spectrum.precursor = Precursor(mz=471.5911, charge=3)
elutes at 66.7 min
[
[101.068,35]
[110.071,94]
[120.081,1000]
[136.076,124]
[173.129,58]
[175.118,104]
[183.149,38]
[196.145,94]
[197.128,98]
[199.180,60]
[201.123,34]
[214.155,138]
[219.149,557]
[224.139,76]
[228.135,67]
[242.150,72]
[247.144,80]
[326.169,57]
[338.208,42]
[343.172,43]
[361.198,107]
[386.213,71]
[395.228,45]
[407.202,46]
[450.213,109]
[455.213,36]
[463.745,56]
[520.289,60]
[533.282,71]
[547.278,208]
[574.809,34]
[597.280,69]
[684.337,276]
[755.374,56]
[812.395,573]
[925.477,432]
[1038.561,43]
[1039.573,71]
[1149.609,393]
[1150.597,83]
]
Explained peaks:
175.118 → y1 +R
361.198 → y2 +W
547.278 → y3 +W
684.337 → y4 +H
755.374 → y5 +A
812.395 → y6 +G
925.477 → y7 +L
1038.561 → y8 +L
247.144 → b2 +FV
219.149 → a2
214.155 → int QL-CO
228.135 → int VQ
242.150 → int QL
110.071 → imm(H)
120.081 → imm(F)
Interpretation: FVQLLGAHWWR, probability 99%
Molecular formula: C70H97N19O13
Explained intensity: 67%
Bond coverage: 9 of 10
Taxon: Sordaria macrospora
Measured neutral mass: 1411.751 Da

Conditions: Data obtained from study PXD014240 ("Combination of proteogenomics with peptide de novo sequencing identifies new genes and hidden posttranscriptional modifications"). The sample was sourced from Sordaria macrospora. Conditions of this sample: strain: R19027 (wild type); genotype: wild type; genome: PRJNA391581; material: mycelium; time: 7 days; medium: BMM liquid medium; method: trypsin digestion, pH 8. Proteins were proteolysed with trypsin.